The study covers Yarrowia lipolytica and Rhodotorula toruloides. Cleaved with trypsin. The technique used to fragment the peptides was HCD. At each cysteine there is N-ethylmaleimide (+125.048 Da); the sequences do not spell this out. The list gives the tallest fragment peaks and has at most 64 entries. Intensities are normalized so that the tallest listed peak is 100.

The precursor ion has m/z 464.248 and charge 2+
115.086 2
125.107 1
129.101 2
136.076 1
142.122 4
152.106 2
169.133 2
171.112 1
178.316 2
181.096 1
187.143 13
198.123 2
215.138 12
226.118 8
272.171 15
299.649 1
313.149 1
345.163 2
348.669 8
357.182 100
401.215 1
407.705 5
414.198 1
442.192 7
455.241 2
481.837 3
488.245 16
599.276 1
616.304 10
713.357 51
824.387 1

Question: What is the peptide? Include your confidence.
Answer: LTPQSEPR
Posterior probability: 0.99

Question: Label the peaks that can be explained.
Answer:
  357.18 y6 2+
  713.36 y6
  488.25 y4
  272.17 y2
  187.14 a2
  215.14 b2
  616.30 y5
  348.67 y6-NH3 2+
  226.12 PQ internal
  442.19 PQSE internal
  407.71 y7 2+
  455.24 prec-H2O 2+
  198.12 PQ-CO internal
  599.28 y5-NH3
  401.22 y3
  414.20 TPQS internal
  299.65 y5-H2O 2+
  313.15 PQS internal

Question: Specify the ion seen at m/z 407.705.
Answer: The annotation at m/z 407.705 is y7 2+, which stands for the last 7 residues (TPQSEPR), charge 2+.